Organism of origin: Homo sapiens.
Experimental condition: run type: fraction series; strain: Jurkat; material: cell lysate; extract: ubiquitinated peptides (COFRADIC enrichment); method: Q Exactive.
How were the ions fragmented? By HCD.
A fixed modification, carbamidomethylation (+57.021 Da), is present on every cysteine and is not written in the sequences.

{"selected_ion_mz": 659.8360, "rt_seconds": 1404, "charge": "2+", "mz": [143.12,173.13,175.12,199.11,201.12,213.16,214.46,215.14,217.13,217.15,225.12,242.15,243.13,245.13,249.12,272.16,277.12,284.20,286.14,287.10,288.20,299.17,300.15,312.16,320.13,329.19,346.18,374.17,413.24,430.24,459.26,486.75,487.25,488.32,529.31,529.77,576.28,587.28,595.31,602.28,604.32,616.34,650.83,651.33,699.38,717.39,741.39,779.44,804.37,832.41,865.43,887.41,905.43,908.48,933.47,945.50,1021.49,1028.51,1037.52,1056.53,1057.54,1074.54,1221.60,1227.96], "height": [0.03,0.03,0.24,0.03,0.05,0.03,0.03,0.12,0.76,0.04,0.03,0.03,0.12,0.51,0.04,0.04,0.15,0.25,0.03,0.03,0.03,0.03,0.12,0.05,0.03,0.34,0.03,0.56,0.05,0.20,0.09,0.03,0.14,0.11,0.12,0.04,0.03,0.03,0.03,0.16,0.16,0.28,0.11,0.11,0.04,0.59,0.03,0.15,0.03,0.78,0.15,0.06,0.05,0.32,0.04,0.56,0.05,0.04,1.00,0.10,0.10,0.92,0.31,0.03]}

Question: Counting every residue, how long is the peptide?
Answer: 12 residues long.

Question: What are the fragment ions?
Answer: y(1) +R 175.12, y(3) +PG 329.19, y(4) +T 430.24, y(5) +V 529.31, y(6) +S 616.34, y(7) +T 717.39, y(8) +D 832.41, y(9) +L 945.50, y(10) +E 1074.54, y(11) +F 1221.60, b(2) +PF 245.13, b(3) +E 374.17, b(4) +L 487.25, b(5) +D 602.28, y(3)-NH3 312.16, y(7)-H2O 699.38, y(10)-H2O 1056.53, a(2) 217.13, a(3) 346.18, a(4) 459.26, p-H2O++ 650.83, p-NH3++ 651.33, VT-CO internal 173.13, TP internal 199.11, VT internal 201.12, EL-CO internal 215.14, EL-H2O internal 225.12, EL internal 243.13, FE-CO internal 249.12, FE internal 277.12, y(10)-H2O iso1 1057.54

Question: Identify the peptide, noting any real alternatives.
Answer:
- PFELDTSVTPGR	very high, 99%

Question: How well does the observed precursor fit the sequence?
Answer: m/z (calc) = 659.8355; error = +0.7 ppm.

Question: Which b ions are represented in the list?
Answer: b2, b3, b4 and b5.